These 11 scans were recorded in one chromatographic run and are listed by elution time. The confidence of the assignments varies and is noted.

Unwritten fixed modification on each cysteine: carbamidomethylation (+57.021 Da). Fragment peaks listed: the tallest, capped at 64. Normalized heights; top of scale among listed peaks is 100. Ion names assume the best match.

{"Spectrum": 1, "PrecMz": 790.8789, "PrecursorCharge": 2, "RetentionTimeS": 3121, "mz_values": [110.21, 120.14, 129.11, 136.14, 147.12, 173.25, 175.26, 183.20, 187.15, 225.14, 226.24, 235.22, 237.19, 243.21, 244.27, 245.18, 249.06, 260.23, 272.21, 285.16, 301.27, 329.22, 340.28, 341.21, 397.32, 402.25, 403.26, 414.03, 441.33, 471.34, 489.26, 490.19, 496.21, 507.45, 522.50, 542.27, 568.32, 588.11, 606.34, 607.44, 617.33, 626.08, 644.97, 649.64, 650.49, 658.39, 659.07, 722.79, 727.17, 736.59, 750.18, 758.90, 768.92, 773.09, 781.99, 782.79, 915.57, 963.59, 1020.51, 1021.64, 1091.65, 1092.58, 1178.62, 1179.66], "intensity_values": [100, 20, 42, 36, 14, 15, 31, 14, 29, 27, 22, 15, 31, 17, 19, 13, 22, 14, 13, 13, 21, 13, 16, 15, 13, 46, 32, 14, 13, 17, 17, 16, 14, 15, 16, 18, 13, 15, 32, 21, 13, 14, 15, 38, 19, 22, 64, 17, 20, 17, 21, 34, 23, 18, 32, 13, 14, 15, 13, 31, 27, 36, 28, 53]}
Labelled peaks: Imm-H (110.21) | Imm-F (120.14) | Imm-Y (136.14) | y1+ (175.26) | a2+ (237.19) | y2-NH3+ (272.21) | b3+ (402.25) | b4-H2O+ (471.34) | b4+ (489.26) | y4+ (507.45) | b5-H2O+ (542.27) | y5+ (606.34) | b6+ (617.33) | y12++ (658.39) | y8+ (963.59) | y9+ (1020.51) | y10+ (1091.65) | y11+ (1178.62)
Likeliest peptide: TYHSAGEIDVAFNR isolated at M+1
Est. probability: 99%
Theoretical neutral mass: 1578.7427 Da | Intensity explained: 33% | Protein match: Uncharacterized protein (SPN3US_0214, G5DEV7) | Location: 152-165 | Observed mass: 1579.743 Da (M+1 peak) | Order taken from the database: T1-Y2, E7-D9, A11-N13

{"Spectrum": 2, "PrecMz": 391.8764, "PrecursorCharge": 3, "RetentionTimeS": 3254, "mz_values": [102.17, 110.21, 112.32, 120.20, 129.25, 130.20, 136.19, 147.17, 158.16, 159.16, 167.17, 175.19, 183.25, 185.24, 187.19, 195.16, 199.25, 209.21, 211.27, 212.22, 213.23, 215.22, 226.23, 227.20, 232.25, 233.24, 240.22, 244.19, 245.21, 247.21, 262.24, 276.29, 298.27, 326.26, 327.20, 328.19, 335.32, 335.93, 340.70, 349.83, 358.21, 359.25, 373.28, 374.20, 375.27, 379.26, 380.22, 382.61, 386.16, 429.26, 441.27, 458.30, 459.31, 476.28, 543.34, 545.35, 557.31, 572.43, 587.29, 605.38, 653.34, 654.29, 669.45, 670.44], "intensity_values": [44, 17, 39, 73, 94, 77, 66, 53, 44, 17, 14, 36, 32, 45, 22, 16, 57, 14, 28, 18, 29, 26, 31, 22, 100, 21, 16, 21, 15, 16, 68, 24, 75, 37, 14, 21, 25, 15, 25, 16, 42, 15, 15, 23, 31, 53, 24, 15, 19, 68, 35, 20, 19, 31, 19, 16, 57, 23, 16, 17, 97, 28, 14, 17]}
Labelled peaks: y1+ (147.17) | Imm-W (159.16) | y2-H2O+ (244.19) | y2+ (262.24) | a2+ (298.27) | b2+ (326.26) | b5++ (349.83) | y3+ (375.27) | precursor-H2O+++ (386.16) | b3+ (441.27) | y4+ (476.28) | y5+ (605.38)
Likeliest peptide: [Delta:H(2)C(2)]-LWDKETLDK
Est. probability: 85%
Theoretical neutral mass: 1172.6077 Da | Precursor error: -0.3 ppm | Intensity explained: 20% | Observed mass: 1172.607 Da | Order taken from the database: L1-W2

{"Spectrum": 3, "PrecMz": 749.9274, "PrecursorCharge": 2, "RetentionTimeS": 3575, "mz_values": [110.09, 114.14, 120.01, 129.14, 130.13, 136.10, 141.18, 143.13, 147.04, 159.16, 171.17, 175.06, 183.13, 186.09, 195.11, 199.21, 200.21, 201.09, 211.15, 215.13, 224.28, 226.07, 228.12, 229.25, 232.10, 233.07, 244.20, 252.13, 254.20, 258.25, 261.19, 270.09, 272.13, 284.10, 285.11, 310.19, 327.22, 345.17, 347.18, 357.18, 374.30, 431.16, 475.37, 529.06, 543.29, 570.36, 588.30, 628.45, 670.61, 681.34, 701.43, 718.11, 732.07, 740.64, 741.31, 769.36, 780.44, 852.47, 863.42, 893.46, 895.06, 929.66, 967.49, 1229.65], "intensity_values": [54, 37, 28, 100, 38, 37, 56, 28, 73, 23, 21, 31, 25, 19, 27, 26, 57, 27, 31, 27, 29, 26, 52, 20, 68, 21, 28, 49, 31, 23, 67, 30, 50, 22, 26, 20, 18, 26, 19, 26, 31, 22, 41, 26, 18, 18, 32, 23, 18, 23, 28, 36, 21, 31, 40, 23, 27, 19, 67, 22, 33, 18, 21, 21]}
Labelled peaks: a1+ (114.14) | y1-H2O+ (129.14) | y1+ (147.04) | y2-NH3+ (244.20) | b2-H2O+ (252.13) | y2+ (261.19) | b2+ (270.09) | b3-NH3+ (310.19) | b3+ (327.22) | y3-NH3+ (357.18) | y3+ (374.30) | y4+ (475.37) | b5+ (570.36) | y5+ (588.30) | b6-H2O+ (681.34) | y6+ (701.43) | precursor-H2O++ (741.31) | b7-H2O+ (780.44) | b8-H2O+ (893.46) | y8+ (929.66) | y11+ (1229.65)
Likeliest peptide: [Acetyl]-VQGKDEVILTLNK
Est. probability: 70%
Close rivals: VQGK[Acetyl]DEVILTLNK (10%)
Observed mass: 1497.840 Da

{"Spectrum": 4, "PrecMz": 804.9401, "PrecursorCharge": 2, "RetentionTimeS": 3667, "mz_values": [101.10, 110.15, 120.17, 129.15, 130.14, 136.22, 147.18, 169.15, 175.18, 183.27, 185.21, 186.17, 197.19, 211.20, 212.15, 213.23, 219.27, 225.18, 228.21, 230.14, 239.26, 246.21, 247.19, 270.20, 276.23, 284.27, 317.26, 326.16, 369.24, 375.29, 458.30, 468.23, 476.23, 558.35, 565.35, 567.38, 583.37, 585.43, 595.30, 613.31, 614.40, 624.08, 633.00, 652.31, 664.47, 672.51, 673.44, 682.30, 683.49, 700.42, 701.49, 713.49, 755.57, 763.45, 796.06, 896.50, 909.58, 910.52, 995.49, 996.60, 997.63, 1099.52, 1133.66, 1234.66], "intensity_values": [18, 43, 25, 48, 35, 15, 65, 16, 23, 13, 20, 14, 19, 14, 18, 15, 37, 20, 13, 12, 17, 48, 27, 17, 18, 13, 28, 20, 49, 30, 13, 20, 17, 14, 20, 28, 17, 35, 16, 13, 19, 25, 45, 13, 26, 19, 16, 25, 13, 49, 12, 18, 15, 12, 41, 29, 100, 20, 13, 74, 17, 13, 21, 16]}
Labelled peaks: Imm-H (110.15) | Imm-F (120.17) | y1-H2O+ (129.15) | y1+ (147.18) | a2+ (219.27) | y2-H2O+ (228.21) | y2+ (246.21) | b2+ (247.19) | y3+ (317.26) | b3+ (375.29) | b4-H2O+ (458.30) | b4+ (476.23) | y11++ (567.38) | a5+ (585.43) | b5-H2O+ (595.30) | b5+ (613.31) | y6+ (614.40) | b6+ (700.42) | b6+ iso1 (701.49) | y7+ (713.49) | y14++ (755.57) | precursor-H2O++ (796.06) | b8+ (896.50) | y9+ (909.58) | y9+ iso1 (910.52) | b9+ (995.49) | y10+ (996.60) | y10+ iso1 (997.63) | y11+ (1133.66) | y12+ (1234.66)
Likeliest peptide: VFQTHSPVVD[Dehydrated]SIAVK
Est. probability: 60%
Close rivals: VFQTHSPVVDS[Dehydrated]IAVK (25%)
Observed mass: 1607.866 Da

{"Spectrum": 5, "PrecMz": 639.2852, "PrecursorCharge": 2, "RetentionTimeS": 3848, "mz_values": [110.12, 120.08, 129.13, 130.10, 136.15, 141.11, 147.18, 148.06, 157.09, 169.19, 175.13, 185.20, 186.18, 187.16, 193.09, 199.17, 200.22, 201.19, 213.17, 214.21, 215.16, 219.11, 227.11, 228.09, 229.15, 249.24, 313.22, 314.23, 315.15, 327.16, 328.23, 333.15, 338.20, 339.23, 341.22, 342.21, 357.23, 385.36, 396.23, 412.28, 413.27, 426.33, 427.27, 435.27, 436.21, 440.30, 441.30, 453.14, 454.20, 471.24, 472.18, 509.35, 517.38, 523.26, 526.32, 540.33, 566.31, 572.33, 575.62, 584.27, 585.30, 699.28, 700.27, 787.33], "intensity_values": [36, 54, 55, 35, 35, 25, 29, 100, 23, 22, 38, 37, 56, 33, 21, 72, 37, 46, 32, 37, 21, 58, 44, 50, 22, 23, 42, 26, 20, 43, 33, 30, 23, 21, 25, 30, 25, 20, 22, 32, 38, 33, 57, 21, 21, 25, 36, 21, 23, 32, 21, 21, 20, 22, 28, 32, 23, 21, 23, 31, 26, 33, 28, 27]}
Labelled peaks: Imm-F (120.08) | y1+ (148.06) | a2+ (201.19) | y2+ (219.11) | y4+ (333.15) | b3+ (357.23) | b4-H2O+ (453.14) | b4-NH3+ (454.20) | b4+ (471.24) | b5-H2O+ (566.31) | b5+ (584.27) | b6+ (699.28)
Likeliest peptide: [Acetyl]-EGQNLDFVGGAE
Est. probability: 80%
Observed mass: 1276.556 Da

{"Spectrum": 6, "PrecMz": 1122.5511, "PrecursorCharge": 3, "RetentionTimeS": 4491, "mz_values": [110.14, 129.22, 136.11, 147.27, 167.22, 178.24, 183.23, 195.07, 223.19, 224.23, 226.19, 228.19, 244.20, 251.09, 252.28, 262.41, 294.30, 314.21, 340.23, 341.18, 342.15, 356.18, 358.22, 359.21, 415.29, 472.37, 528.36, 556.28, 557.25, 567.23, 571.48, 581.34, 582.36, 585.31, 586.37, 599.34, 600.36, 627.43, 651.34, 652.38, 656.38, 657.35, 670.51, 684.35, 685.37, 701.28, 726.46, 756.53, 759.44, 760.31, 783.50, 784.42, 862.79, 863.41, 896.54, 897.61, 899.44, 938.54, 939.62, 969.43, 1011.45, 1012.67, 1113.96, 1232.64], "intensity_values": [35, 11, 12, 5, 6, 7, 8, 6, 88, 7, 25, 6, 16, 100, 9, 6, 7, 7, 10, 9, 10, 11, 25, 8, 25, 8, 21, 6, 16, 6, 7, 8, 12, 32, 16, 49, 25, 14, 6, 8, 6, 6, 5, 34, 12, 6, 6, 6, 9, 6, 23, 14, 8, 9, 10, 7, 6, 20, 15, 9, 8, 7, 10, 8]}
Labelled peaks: Imm-H (110.14) | y1-H2O+ (129.22) | Imm-Y (136.11) | y1+ (147.27) | a2+ (223.19) | y3-NH3+ (244.20) | b2+ (251.09) | y7++ (314.21) | y4-H2O+ (340.23) | y4+ (358.22) | y4+ iso1 (359.21) | y5+ (415.29) | y6+ (528.36) | y7+ (627.43) | y8+ (726.46) | y17++ (863.41) | b8+ (969.43)
Likeliest peptide: HLPDEFDDYVANPKPN[Deamidated]GYQSIHTVVLGPGGK
Est. probability: 45%
Observed mass: 3364.631 Da

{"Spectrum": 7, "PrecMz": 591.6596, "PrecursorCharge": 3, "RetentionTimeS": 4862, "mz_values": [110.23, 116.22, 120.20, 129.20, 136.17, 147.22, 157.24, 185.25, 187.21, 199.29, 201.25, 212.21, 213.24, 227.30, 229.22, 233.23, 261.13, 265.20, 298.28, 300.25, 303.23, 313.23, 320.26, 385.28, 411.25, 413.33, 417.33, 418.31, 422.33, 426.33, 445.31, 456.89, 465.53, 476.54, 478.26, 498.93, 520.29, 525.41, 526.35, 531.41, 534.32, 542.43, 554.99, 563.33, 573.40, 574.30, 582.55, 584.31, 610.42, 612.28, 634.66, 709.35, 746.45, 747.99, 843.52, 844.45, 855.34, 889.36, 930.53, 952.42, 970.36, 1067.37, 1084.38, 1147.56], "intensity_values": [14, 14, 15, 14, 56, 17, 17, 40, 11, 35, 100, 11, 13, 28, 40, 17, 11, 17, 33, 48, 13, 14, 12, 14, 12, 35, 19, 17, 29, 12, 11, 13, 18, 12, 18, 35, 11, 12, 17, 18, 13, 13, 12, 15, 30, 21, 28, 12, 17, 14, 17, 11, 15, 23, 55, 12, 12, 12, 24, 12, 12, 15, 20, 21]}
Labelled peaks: y1-H2O+ (129.20) | y1+ (147.22) | a2+ (201.25) | b2+ (229.22) | b3+ (300.25) | y3-H2O+ or b6++ (313.23) | a4+ (385.28) | b4+ (413.33) | y4+ (418.31) | b9++ (465.53) | b5+ (526.35) | y5+ (531.41) | y7+ (746.45) | b15-H2O++ (747.99) | y8+ (843.52) | y8+ iso1 (844.45) | y9+ (930.53) | y11+ (1147.56)
Likeliest peptide: DIALLVGCSPSQISAIK isolated at M+1
Est. probability: 99%
Theoretical neutral mass: 1770.9550 Da | Intensity explained: 38% | Protein match: Putative transcriptional regulator (SPN3US_0101, G5DEJ4) | Location: 35-51 | Observed mass: 1771.957 Da (M+1 peak) | Order taken from the database: D1-I2, G7-C8, S11-Q12, S14-I16

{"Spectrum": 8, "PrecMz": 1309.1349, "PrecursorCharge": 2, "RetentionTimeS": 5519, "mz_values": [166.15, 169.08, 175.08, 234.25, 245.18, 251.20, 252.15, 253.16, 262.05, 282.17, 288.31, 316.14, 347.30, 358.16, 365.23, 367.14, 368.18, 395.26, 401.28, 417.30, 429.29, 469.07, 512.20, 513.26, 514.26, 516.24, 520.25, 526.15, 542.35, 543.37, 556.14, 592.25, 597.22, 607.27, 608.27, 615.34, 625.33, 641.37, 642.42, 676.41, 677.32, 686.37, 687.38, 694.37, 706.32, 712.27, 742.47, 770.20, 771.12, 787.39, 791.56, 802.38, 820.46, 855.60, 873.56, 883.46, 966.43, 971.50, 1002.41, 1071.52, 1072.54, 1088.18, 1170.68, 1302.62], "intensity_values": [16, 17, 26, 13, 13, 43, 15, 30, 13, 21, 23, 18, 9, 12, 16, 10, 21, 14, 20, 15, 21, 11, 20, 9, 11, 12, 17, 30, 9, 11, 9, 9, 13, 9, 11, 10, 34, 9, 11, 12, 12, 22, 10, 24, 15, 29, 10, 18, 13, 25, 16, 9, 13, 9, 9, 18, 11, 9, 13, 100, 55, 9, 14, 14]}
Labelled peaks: y1+ (175.08) | b2+ (251.20) | y2+ (288.31) | b3+ (365.23) | y3+ (417.30) | b4+ (512.20) | b4+ iso1 (513.26) | y4+ (516.24) | y5+ (615.34) | b5+ (641.37) | b6+ (770.20) | y7+ (873.56) | b7+ (883.46) | a8+ (1002.41) | y9+ (1071.52) | y9+ iso1 (1072.54) | y10+ (1170.68)
Likeliest peptide: LHNM[Oxidation]EELFGEVMVPTEEVVEIR isolated at M+1
Est. probability: 85%
Close rivals: LHNMEELFGEVM[Oxidation]VPTEEVVEIR isolated at M+1 (10%)
Theoretical neutral mass: 2615.2611 Da | Intensity explained: 37% | Observed mass: 2616.255 Da (M+1 peak) | Order taken from the database: L1-H2, F8-M12, P14-T15

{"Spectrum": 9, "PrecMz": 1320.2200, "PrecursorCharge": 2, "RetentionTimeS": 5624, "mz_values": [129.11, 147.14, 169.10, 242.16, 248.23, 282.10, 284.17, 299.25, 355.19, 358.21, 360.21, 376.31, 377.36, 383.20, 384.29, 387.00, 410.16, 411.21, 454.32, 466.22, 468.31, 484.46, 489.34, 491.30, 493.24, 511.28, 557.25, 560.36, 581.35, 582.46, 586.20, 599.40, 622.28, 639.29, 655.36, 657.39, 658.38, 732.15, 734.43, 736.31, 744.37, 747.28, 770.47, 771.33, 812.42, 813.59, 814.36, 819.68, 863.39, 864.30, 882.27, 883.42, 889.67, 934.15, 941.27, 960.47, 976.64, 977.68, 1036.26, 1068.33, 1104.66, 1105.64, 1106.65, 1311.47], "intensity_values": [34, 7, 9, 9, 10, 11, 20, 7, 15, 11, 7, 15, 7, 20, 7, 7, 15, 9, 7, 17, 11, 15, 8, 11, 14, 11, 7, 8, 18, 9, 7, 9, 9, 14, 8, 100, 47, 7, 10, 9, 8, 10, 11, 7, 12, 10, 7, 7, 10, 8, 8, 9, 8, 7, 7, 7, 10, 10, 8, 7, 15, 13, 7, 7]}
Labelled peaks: y1-H2O+ (129.11) | y1+ (147.14) | y2+ (248.23) | y3-H2O+ (358.21) | y3+ (376.31) | b4+ (484.46) | y4+ (489.34) | y5+ (560.36) | b5-H2O+ (581.35) | b5-H2O+ iso1 (582.46) | b5+ (599.40) | y6+ (657.39) | y6+ iso1 (658.38) | a6+ (734.43) | b6-H2O+ (744.37) | y7+ (770.47) | b7+ (863.39) | b8+ (976.64) | b9+ (1104.66) | b9+ iso1 (1105.64)
Likeliest peptide: ELKLDYTLKPM[Oxidation]DFSGIIPALQTK isolated at M+2
Est. probability: 99%
Theoretical neutral mass: 2636.4135 Da | Intensity explained: 47% | Observed mass: 2638.425 Da (M+2 peak) | Order taken from the database: E1-L4, Y6-T7, P10-I16

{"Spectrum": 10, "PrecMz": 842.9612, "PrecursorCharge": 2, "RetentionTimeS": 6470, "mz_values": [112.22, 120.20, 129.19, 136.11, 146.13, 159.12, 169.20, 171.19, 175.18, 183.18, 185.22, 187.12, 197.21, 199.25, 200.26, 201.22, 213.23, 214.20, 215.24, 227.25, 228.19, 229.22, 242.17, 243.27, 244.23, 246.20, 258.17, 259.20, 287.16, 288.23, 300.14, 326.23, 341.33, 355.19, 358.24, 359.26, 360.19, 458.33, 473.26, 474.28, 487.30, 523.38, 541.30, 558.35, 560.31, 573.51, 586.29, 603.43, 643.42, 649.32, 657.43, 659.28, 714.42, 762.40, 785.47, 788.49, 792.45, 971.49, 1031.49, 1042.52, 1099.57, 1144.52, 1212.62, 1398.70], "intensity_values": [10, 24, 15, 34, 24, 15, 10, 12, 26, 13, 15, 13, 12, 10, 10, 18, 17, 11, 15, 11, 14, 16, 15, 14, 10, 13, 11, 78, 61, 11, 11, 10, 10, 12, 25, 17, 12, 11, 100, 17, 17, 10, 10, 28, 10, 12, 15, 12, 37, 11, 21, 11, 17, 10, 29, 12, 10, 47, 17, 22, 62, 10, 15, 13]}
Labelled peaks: a1+ (112.22) | Imm-F (120.20) | Imm-W (159.12) | y1+ (175.18) | y2-H2O+ (228.19) | y2+ (246.20) | a2+ (259.20) | b2+ (287.16) | y3-H2O+ (341.33) | b3+ (358.24) | y3+ (359.26) | b4+ (473.26) | b4+ iso1 (474.28) | y4+ (487.30) | y5-NH3+ (541.30) | y5+ (558.35) | b5+ (586.29) | b6+ (643.42) | y6+ (657.43) | b7+ (714.42) | y7+ (785.47) | y8+ (971.49) | y9+ (1042.52) | y10+ (1099.57) | y11+ (1212.62) | y13+ (1398.70)
Likeliest peptide: [Delta:H(2)C(2)]-IFADLGAWQVAQLAR
Est. probability: 90%
Theoretical neutral mass: 1683.9097 Da | Precursor error: -1.1 ppm | Intensity explained: 60% | Observed mass: 1683.908 Da | Order taken from the database: I1-F2

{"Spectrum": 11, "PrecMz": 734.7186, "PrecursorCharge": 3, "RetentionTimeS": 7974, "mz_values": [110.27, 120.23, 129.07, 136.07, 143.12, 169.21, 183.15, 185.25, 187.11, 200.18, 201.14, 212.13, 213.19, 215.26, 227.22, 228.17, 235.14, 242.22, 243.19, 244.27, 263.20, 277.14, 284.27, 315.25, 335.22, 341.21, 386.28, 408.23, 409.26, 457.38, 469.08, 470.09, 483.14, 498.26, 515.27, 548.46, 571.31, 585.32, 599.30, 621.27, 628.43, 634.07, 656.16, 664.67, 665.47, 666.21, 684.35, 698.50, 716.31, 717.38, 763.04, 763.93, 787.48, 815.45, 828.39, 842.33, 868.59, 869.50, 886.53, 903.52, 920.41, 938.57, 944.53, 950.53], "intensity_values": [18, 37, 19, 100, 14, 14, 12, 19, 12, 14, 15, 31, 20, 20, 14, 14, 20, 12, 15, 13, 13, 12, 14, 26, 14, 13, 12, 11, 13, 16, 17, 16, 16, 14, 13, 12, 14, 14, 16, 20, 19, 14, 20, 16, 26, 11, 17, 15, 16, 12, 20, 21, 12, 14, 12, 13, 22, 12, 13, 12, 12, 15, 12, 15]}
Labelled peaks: Imm-F (120.23) | a2+ (185.25) | y2-H2O+ (200.18) | y2-NH3+ (201.14) | y3+ (315.25) | y4+ (386.28) | y5+ or y11++ (457.38) | b6+ or y13++ (571.31) | y7+ (585.32) | b7+ (684.35) | b8+ (815.45) | y10+ (842.33) | b20++ (944.53)
Likeliest peptide: [Delta:H(2)C(2)]-VSTGSLIMVFEVAGEAGAAAPAK
Est. probability: 75%
Observed mass: 2201.134 Da

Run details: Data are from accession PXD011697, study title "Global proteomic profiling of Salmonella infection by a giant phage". The biological source of the sample is Salmonella phage SPN3US. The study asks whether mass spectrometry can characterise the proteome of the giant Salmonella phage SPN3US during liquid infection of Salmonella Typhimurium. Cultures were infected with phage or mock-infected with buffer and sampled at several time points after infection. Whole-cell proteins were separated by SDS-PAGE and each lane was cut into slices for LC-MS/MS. Digested with trypsin. Measured on Orbitrap Fusion Lumos. MS2 resolution: low (0.5 m/z tolerance).